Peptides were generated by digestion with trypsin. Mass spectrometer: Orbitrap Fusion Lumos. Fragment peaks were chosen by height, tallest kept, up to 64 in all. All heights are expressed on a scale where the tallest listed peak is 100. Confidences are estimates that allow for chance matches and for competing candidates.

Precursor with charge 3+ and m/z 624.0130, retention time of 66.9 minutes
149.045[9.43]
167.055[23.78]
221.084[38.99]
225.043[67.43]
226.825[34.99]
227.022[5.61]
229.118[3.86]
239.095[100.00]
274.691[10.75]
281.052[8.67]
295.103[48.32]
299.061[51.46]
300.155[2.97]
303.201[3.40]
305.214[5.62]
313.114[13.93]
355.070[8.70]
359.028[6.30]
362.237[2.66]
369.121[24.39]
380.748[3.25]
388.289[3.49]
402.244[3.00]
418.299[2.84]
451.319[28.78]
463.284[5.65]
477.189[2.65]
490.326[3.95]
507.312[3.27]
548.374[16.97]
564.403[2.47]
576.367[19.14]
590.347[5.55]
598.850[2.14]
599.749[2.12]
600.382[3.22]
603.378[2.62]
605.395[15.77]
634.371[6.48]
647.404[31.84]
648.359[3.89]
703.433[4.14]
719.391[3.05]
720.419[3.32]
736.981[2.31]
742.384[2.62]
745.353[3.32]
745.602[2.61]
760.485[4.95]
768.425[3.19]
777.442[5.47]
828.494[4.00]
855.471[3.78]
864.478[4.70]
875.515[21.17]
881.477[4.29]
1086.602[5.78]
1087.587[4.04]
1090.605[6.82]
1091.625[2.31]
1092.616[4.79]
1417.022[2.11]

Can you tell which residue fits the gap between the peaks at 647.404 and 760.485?
The gap amounts to 113.081; the matching residue is leucine or isoleucine (L/I) at residue mass 113.084.

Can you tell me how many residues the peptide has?
A total of 13 residues.

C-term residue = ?
Lysine, K.

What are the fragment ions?
451.319 [y1 +K(+304.21)]; 548.374 [y2 +P]; 274.691 [y2^2+]; 605.395 [y3 +G]; 303.201 [y3^2+]; 720.419 [y4 +D]; 777.442 [y5 +G]; 864.478 [y6 +S]; 362.237 [b1 +(+304.21)-G]; 463.284 [b2 +T]; 576.367 [b3 +L]; 647.404 [b4 +A]; 760.485 [b5 +L]; 875.515 [b6 +D]; 300.155 [internal ALD]; 305.214 [intact tag]

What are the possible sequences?
- (+304.21)-GTLALDMSGDGPK(+304.21)	very high

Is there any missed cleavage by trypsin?
The peptide contains none.

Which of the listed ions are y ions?
y1, y2, y3, y4, y5 and y6.